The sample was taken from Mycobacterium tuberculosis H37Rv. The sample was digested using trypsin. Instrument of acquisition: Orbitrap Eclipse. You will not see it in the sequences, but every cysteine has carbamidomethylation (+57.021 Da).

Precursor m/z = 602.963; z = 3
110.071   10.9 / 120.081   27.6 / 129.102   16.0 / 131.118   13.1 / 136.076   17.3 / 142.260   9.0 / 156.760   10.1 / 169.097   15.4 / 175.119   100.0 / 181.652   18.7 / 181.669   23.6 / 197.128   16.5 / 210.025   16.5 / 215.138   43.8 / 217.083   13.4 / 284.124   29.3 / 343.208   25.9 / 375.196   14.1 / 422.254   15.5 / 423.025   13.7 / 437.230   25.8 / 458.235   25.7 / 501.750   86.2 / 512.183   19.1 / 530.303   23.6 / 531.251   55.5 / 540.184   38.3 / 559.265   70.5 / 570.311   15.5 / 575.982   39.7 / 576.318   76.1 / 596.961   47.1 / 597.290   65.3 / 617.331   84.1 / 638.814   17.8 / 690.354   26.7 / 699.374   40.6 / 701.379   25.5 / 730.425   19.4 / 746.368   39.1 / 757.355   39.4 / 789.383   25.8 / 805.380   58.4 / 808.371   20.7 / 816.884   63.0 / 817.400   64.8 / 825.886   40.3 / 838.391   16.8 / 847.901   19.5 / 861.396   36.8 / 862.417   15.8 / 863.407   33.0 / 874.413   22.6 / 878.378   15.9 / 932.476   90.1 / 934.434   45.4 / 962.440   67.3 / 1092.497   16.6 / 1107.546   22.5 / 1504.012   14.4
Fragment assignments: y1 175.119, y5 531.251, y8 2+ 437.230, y9 2+ 501.750, y10 2+ 559.265, y15 2+ 825.886, b6 690.354, b7 805.380, b8 934.434, b11 2+ 638.814, b15 2+ 816.884, y7-NH3 757.355, b15-NH3 2+ 808.371, precursor-H2O 3+ 596.961, precursor-NH3 3+ 597.290, internal-VSR 343.208, imm(F) 120.081
Peptide call: RLGFTDDEVSRPGSDR
Probability: 90%
Also possible: nothing close
PTMs: none; Theoretical neutral mass: 1805.8656 Da; Intensity explained: 40%; Bonds covered: 6 of 15; Protein match: Conserved protein (Rv3463, I6X7D4); Location: 216-231; Neutral mass: 1805.867 Da; Order taken from the database: L2-D6, V9-R11, P12-D15
Apparently also in the isolation window: ELTDEELAER (2+, m/z 602.79): y3 375.196, y6 746.368, y7 861.396, y8 962.440